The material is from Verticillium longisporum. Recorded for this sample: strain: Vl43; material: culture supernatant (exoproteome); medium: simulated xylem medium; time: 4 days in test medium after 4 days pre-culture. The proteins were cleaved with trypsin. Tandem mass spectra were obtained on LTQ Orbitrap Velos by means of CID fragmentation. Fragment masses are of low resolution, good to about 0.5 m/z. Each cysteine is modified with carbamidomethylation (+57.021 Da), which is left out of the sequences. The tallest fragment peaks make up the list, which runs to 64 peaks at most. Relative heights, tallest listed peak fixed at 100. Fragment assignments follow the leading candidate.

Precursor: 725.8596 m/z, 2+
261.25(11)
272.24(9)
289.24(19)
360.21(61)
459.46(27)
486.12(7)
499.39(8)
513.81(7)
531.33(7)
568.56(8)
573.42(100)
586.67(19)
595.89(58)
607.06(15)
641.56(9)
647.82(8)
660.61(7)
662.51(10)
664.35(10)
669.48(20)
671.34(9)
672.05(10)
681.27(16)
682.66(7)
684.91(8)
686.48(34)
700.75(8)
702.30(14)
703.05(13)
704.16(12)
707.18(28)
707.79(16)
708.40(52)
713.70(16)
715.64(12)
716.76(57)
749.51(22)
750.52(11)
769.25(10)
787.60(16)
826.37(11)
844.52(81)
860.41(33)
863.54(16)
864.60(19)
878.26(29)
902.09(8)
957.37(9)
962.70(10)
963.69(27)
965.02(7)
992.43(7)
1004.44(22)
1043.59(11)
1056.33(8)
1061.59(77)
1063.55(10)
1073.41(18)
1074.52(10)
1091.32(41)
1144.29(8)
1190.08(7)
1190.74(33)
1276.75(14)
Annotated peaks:
- b2, 261.25
- y2-NH3, 272.24
- y2, 289.24
- y3, 360.21
- y4, 459.46
- y10²⁺, 531.33
- y5, 573.42
- y11²⁺, 595.89
- y12-H2O²⁺, 660.61
- b6, 664.35
- y12²⁺ or y6-NH3, 669.48
- y6, 686.48
- precursor-H2O²⁺, 716.76
- y7, 787.60
- y8, 844.52
- b8-H2O, 860.41
- b9, 992.43
- y9, 1004.44
- y10-H2O, 1043.59
- y10, 1061.59
- y11, 1190.74
- b12, 1276.75
Candidate: IFEGCGTINVANR (99%)
PTMs: only the fixed ones
Molecular formula: C61H99N19O20S
Calculated mass: 1449.7034 Da
Error: +0.8 ppm
Order taken from the database: I1-F2